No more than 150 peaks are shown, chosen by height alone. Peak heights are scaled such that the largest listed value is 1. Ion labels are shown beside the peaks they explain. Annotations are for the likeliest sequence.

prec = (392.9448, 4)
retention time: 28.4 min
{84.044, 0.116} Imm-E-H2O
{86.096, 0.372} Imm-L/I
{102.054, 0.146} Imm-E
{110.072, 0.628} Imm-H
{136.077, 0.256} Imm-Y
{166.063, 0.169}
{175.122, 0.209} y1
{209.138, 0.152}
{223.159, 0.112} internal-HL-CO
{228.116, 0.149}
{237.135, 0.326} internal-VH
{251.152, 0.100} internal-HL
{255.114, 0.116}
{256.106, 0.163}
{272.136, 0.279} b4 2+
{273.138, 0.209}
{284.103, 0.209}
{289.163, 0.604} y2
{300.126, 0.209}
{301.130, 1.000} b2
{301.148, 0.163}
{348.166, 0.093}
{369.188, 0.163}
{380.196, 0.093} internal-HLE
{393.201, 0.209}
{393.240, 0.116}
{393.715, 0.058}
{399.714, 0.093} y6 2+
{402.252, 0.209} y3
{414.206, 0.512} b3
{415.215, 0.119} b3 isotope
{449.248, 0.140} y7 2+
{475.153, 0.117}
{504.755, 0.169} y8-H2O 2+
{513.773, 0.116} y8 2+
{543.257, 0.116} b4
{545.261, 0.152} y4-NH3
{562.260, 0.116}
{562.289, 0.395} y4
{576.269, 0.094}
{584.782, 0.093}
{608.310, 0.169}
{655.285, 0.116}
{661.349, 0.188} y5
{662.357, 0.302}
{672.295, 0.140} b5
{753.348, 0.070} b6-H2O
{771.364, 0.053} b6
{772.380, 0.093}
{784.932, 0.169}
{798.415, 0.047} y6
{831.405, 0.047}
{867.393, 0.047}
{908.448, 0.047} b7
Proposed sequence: YHLEEVHVC[Carbamidomethyl]LNR
P(correct): 99%
Modifications: carbamidomethylation on C9
Formula: C68H105N21O20S
Calculated monoisotopic mass: 1567.7565 Da
Precursor mass error: -4.1 ppm
Bond coverage: 10 of 11
Cleavage: one end was not made by the enzyme

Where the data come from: The sample originates from Schistosoma haematobium. First in-depth proteomic characterisation of Schistosoma haematobium extracts that interact with the host: adult excretory/secretory products, adult tegument, egg excretory/secretory products and soluble egg antigens. Adult ES, tegument and egg ES were fractionated by OFFGEL electrophoresis into 24 fractions per replicate, while soluble egg antigen samples were digested in solution; numbers of replicates differ between extracts. Recorded for this sample: run type: fraction series; strain: Egyptian strain; extract: OFFGEL fraction, trypsin digest; fraction: 13. Protease: trypsin. Data acquired on TripleTOF 5600.